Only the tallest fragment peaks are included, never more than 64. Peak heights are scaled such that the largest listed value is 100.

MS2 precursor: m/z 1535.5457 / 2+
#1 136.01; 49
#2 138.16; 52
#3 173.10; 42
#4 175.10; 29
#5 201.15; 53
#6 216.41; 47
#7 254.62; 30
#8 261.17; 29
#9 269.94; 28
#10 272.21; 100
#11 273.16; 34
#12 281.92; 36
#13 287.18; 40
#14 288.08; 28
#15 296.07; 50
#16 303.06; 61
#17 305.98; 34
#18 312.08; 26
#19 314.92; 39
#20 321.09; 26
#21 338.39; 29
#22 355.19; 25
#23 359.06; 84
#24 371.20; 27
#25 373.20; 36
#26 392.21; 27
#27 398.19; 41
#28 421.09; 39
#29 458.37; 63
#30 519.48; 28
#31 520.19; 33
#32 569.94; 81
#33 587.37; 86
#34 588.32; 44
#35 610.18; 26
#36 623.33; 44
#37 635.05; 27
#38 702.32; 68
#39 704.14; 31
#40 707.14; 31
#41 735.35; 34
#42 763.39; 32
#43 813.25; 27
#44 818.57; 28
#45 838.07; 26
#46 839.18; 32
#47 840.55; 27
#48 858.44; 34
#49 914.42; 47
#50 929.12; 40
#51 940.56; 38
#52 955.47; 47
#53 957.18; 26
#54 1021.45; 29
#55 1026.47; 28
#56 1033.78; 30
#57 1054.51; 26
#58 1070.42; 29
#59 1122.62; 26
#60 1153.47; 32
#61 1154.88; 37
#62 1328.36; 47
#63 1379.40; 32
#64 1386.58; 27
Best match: no reliable match
Observed mass: 3069.077 Da

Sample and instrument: The sample originates from Mus musculus. Spectrometer: Orbitrap Fusion Lumos. Fragment m/z values are accurate only to about 0.5.